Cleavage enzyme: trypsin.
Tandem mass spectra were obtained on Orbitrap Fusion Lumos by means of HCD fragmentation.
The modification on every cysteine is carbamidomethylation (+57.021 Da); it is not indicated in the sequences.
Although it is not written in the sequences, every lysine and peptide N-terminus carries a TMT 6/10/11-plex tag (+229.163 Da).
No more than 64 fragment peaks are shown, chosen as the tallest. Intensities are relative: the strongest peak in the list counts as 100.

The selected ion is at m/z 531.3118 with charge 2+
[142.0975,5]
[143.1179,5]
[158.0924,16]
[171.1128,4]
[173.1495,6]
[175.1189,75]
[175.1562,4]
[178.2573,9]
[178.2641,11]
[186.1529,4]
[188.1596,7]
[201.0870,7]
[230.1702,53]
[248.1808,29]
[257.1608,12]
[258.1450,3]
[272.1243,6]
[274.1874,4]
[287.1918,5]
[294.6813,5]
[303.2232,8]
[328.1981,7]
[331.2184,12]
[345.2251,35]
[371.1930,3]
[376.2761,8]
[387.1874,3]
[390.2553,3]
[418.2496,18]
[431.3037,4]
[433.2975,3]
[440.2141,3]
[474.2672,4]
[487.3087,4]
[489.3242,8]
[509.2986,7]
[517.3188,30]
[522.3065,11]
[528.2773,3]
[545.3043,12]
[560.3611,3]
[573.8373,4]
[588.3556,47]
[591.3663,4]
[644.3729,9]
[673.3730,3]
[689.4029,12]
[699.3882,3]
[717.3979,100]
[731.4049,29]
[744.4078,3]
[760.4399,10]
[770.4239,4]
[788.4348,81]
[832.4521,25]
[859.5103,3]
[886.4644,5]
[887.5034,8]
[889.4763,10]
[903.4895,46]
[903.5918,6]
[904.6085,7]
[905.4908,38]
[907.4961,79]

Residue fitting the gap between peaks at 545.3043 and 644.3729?
Between the peaks lies a gap of 99.0686, matching valine (V), for which the residue mass is 99.0684.

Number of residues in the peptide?
Peptide length = 8 residues.

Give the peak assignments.
143.1179 [int. VA-CO]; 158.0924 [y1-NH3]; 171.1128 [int. VA]; 175.1189 [y1]; 201.0870 [int. AE]; 230.1702 [intact tag]; 257.1608 [y2-NH3]; 258.1450 [int. SVA]; 272.1243 [int. AEA]; 274.1874 [y2]; 303.2232 [a1]; 328.1981 [y3-NH3]; 331.2184 [b1]; 345.2251 [y3]; 371.1930 [int. VAEA]; 387.1874 [int. SVAE]; 390.2553 [a2]; 418.2496 [b2]; 474.2672 [y4]; 489.3242 [a3]; 517.3188 [b3]; 522.3065 [parent-H2O(2+)]; 528.2773 [y5-NH3]; 545.3043 [y5]; 560.3611 [a4]; 588.3556 [b4]; 644.3729 [y6]; 689.4029 [a5]; 699.3882 [b5-H2O]; 717.3979 [b5]; 731.4049 [y7]; 760.4399 [a6]; 770.4239 [b6-H2O]; 788.4348 [b6]; 859.5103 [a7]; 887.5034 [b7]

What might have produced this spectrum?
TSVAEAVR [0.99]

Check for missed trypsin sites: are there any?
No missed sites.

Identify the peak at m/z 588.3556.
m/z 588.3556 is due to b4, that is, the first 4 residues (TSVA), charge 1+.

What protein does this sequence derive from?
protein acetyllysine N-acetyltransferase (Sirt1, A0A9J7F9I1), residues 613 to 620 (not unique: other genes encoding it, 4).

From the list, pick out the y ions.
y1, y2, y3, y4, y5, y6 and y7.